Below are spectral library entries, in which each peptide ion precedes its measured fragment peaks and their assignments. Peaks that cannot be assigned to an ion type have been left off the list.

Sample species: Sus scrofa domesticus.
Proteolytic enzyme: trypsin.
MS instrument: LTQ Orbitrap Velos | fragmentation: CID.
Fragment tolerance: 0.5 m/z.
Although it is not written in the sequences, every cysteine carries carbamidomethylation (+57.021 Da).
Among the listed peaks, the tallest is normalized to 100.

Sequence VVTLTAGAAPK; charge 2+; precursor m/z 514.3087
171.15 38 a2
199.19 27 b2
226.20 11 y2-H2O
244.18 38 y2
300.37 15 b3
315.44 16 y3
395.46 28 b4-H2O
413.36 10 b4
415.37 14 y9++
443.36 36 y5
455.88 43 y10-H2O++
465.11 23 y10++
567.42 10 b6-H2O
615.44 71 y7
766.60 10 b9-H2O
784.68 22 b9
829.57 100 y9
830.70 13 y9 isotope
881.66 10 b10
928.77 18 y10
Match confidence: very strong, 99%

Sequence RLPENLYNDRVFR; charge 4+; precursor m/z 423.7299
136.18 5 Imm-Y
175.15 10 y1
270.25 26 b2
305.79 9 b5++
362.31 11 b6++
485.21 100 y7++
496.40 16 b4
497.52 6 b4 isotope
541.89 43 y8++
577.53 7 y4
599.12 15 y9++
610.46 22 b5
674.40 8 y5-H2O
Match confidence: very strong, 99%

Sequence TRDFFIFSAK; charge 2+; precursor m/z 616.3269
201.14 20 y2-NH3
305.29 43 y3
334.24 41 b5++
452.33 39 y4
565.81 33 y9++
667.51 18 b5
712.61 18 y6
780.36 100 b6
859.50 69 y7
927.50 42 b7
928.62 22 b7 isotope
1085.55 58 b9
Match confidence: very strong, 99%